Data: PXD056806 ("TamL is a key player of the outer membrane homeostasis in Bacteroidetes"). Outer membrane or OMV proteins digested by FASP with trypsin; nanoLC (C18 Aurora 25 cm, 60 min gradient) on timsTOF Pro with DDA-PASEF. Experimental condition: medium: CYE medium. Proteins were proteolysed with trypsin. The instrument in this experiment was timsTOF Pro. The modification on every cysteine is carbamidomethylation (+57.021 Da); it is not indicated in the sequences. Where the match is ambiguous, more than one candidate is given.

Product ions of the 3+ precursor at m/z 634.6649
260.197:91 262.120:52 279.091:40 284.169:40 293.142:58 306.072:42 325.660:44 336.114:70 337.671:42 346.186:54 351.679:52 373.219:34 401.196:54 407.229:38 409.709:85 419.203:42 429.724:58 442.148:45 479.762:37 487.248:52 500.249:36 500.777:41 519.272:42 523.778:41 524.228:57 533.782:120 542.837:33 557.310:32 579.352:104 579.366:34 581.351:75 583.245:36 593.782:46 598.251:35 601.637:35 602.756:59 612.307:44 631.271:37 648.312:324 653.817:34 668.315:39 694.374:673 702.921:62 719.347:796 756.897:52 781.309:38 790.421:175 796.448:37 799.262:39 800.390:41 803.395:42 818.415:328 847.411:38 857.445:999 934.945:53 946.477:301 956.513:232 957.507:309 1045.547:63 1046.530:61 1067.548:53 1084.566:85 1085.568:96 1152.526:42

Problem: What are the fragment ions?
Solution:
260.20	y2
579.35	y5
694.37	y6
857.45	y7
956.51	y8
1084.57	y9
519.27	b4
648.31	b5
719.35	b6
818.42	b7
409.71	b7²⁺
946.48	b8
1045.55	b9
1067.55	y9-NH3
401.20	b7-NH3²⁺
653.82	b11-NH3²⁺
790.42	a7
262.12	internal FN
1085.57	y9 iso1

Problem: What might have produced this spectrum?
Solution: TRFNEAVQVYN(deam)GYVLK
ID confidence: 0.99
Other possibilities: n/a

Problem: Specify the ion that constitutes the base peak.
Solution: For m/z 857.445, the assignment is y7: the last 7 residues (YNGYVLK), charge 1+.

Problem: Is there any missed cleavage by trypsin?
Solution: Cleavage was missed after R2, for a total of 1.

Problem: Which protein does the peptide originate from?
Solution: LemA protein (SAMN05444388_113102, A0A1M6S338), residues 149 to 164.